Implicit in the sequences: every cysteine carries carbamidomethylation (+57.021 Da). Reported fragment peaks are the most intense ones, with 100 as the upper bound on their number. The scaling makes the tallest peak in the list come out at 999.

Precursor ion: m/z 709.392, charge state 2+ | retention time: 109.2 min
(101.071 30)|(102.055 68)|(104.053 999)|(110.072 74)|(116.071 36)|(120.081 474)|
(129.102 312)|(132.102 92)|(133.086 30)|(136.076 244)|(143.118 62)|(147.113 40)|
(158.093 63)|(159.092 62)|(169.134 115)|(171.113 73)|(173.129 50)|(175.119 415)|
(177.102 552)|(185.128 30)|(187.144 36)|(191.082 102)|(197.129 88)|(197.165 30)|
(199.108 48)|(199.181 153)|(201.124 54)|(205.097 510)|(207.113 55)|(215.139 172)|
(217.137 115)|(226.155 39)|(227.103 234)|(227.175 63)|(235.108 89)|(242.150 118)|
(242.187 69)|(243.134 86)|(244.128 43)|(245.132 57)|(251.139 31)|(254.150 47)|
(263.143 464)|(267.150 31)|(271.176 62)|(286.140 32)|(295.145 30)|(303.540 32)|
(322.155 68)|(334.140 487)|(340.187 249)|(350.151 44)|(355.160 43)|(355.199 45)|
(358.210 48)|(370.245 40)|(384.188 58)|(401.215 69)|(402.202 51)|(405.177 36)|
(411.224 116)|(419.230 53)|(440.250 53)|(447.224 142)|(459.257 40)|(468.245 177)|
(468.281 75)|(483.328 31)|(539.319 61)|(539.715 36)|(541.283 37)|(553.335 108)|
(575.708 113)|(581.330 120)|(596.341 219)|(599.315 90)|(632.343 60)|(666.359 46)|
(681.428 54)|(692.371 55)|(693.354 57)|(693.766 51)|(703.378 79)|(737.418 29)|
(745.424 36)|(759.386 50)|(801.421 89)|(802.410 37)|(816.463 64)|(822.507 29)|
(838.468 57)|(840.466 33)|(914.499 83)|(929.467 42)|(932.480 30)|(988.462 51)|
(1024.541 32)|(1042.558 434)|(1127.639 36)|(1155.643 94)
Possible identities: {"GFEIKPEIAGLML": "99%"}
Modified residues: none
Formula: C66H108N14O18S
Source protein: Probable manganese-dependent inorganic pyrophosphatase (ppaC, P65752)
Neutral mass: 1416.769 Da
Termini: one end was not made by the enzyme
Fragment ions: y1 132.102 | y2 263.143 | b2 205.097 | b3 334.140 | b4 447.224 | b7 801.421 | b7^2+ 401.215 | b8 914.499 | b10 1042.558 | b11 1155.643 | y2-H2O 245.132 | b10-H2O 1024.541 | a2 177.102 | a4 419.230 | internal GL-CO 143.118 | internal GL 171.113 | internal IA 185.128 | internal PE-CO 199.108 | internal EI-CO 215.139 | internal KP 226.155 | internal PE 227.103 | internal IAG 242.150 | internal IK 242.187 | internal EI 243.134 | internal PEI 340.187 | internal KPE 355.199 | internal PEIA 411.224 | internal PEIAG 468.245 | internal EIKP 468.281 | internal PEIAGL 581.330 | E immonium 102.055 | M immonium 104.053 | F immonium 120.081

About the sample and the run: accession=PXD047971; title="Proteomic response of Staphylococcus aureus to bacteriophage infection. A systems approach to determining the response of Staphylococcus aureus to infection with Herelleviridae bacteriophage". This sample is of Staphylococcus aureus origin. Recorded for this sample: strain: SA191REV (sequence type 239); material: cells; medium: LB. Proteins were subjected to digestion with trypsin. The mass spectrometer used for acquisition was Q Exactive HF.